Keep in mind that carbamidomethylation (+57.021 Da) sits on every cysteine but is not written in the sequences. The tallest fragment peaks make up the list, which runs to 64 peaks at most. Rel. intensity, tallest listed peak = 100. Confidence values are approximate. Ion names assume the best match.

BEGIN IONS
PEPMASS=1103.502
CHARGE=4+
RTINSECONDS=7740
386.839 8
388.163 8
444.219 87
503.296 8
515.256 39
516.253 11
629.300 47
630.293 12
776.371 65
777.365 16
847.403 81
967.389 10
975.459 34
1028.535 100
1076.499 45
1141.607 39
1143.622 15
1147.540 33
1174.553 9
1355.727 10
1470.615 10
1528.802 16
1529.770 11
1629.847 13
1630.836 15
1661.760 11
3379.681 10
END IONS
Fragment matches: 444.219 is y4, 515.256 is y5 +A, 629.300 is y6 +N, 776.371 is y7 +F, 847.403 is y8 +A, 975.459 is y9 +Q, 1076.499 is y10 +T, 1147.540 is y11 +A, 1470.615 is y13 +CY, 388.163 is b3 +VCQ, 967.389 is b8, 1661.760 is b15
Likeliest peptide: VCQSFDTEKPALVDASEIQNLDFGFECYATQAFNAPDGR - high, 90%
Elemental formula: C192H284N50O66S2
Matched intensity: 61%
Backbone bonds with an ion: 12 of 38
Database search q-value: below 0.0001
Taxon: Streptococcus mutans
Observed mass: 4409.979 Da
Order taken from the database: V1-Q3, S4-E8, K9-A15, S16-E26, C27-Y28, P36-R39

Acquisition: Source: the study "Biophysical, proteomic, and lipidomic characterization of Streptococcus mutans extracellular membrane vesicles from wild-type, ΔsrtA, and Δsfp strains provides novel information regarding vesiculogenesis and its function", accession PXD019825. Material from Streptococcus mutans serotype C was analysed. Recorded for this sample: material: cytoplasmic membrane; medium: Terleckyj defined medium; genotype: sfp deletion. Protease used: trypsin. Acquired on Q Exactive HF.